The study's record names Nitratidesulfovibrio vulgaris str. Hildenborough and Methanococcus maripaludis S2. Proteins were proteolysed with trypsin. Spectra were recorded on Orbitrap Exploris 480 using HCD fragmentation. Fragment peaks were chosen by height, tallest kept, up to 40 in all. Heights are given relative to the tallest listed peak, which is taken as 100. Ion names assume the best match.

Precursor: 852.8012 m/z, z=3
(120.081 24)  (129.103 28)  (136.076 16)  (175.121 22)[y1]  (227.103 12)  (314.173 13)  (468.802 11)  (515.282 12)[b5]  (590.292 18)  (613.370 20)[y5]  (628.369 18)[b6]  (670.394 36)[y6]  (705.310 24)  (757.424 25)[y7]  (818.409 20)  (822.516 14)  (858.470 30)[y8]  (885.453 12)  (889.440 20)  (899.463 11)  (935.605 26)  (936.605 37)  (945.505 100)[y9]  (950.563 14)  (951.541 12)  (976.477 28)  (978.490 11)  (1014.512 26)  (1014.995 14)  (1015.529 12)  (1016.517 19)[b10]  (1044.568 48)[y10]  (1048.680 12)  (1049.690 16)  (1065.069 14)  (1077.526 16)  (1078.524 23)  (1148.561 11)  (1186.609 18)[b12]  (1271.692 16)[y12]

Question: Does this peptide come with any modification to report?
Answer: No, there is none to report.

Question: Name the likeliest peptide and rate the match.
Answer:
* TTLAQIMAGELGVNLVSTSGPVLER (0.99)

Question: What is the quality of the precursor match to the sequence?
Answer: Error in ppm: +7.4 (calculated m/z 852.7949).

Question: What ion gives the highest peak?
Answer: The peak at m/z 945.505 is y9: the last 9 residues (STSGPVLER), charge 1+.

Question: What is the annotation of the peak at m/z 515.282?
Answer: Ion b5 is the peak at m/z 515.282: the first 5 residues (TTLAQ), charge 1+.

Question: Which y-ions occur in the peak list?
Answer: y1, y5, y6, y7, y8, y9, y10 and y12.